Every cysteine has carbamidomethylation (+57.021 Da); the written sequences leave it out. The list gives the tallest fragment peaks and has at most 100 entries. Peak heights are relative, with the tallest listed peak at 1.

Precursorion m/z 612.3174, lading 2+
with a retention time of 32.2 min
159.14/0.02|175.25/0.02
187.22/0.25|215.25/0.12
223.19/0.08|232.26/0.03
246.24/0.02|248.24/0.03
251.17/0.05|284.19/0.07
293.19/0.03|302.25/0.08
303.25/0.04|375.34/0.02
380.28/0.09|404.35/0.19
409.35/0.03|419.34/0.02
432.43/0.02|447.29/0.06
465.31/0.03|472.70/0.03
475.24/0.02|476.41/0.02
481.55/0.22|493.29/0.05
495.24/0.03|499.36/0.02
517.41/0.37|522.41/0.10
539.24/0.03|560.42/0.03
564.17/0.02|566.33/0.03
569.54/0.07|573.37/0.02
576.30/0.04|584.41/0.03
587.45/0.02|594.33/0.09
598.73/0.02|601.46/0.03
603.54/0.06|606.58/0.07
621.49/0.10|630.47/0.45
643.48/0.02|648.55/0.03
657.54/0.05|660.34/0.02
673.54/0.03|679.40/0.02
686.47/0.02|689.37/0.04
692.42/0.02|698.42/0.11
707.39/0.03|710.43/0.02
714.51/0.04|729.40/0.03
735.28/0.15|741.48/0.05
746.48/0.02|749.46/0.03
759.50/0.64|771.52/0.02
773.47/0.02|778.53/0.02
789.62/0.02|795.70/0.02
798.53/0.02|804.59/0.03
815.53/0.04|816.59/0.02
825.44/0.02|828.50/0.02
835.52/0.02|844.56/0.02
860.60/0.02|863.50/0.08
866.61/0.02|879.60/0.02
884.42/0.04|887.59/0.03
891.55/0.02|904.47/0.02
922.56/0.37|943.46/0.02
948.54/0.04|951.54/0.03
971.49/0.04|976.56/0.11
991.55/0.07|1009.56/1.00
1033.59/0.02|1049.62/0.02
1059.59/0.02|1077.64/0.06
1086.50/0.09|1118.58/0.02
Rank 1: DVSYEIITAGR (confidence 0.99)
Theoretical neutral mass: 1222.6194 Da
Matched intensity: 59%
Bond coverage: 9 of 10
Neutral mass: 1222.620 Da
Order not fixed by the main ion series: D1-V2
Annotation: 175.25 is y1; 187.22 is a2; 215.25 is b2; 232.26 is y2; 284.19 is b3-H2O; 302.25 is b3; 303.25 is y3; 380.28 is y7^2; 404.35 is y4; 447.29 is b4-H2O; 465.31 is b4; 499.36 is y5-H2O; 517.41 is y5; 566.33 is a5; 576.30 is b5-H2O; 594.33 is b5; 630.47 is y6; 689.37 is b6-H2O; 707.39 is b6; 741.48 is y7-H2O; 759.50 is y7; 922.56 is y8; 991.55 is y9-H2O; 1009.56 is y9; 1049.62 is b10

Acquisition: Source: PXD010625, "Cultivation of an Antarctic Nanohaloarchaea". Experimental condition: run type: fraction series; organism: Candidatus Nanohaloarchaeum antarcticus with Halorubrum lacusprofundi (enrichment co-culture); material: cells (whole cell protein extract); extract: SDS-PAGE gel slice, in-gel trypsin digest; fraction: gel slice below 52 kDa. Cleavage enzyme: trypsin. Instrument: Orbitrap Fusion Lumos. MS2 resolution: low (0.5 m/z tolerance).